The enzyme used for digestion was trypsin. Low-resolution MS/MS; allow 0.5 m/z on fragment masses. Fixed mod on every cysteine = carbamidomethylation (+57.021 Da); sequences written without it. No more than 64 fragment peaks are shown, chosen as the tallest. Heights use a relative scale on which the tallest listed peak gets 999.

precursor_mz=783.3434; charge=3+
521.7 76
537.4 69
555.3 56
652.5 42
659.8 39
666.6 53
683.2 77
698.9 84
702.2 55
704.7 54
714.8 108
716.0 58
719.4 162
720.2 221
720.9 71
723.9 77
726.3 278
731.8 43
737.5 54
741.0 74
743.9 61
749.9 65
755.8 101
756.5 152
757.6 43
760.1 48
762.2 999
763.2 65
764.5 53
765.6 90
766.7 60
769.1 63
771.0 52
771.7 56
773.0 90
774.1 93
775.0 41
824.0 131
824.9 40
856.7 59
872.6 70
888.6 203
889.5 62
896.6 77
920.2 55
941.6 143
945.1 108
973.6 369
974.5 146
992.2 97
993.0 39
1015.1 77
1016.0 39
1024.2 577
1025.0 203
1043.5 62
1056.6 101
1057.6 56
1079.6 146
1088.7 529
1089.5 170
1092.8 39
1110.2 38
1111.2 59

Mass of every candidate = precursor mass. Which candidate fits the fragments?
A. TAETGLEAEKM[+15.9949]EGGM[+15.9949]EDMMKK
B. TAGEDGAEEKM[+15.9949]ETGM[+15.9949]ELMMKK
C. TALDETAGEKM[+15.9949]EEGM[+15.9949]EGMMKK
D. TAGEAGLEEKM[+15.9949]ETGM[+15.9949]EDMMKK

A, namely TAETGLEAEKM[+15.9949]EGGM[+15.9949]EDMMKK. How many b and y ions does each candidate match? 13 for A, 3 for B, 9 for C and 3 for D.

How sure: very likely, 90%
Peaks accounted for:
y4	537.4
b6-H2O	555.3
y11^2	659.8
y12-H2O^2	714.8
y12^2	723.9
y19^3	726.3
y14^2	824.0
y15^2	888.6
y16^2	945.1
y17^2	973.6
y18^2	1024.2
y19-H2O^2	1079.6
y19^2	1088.7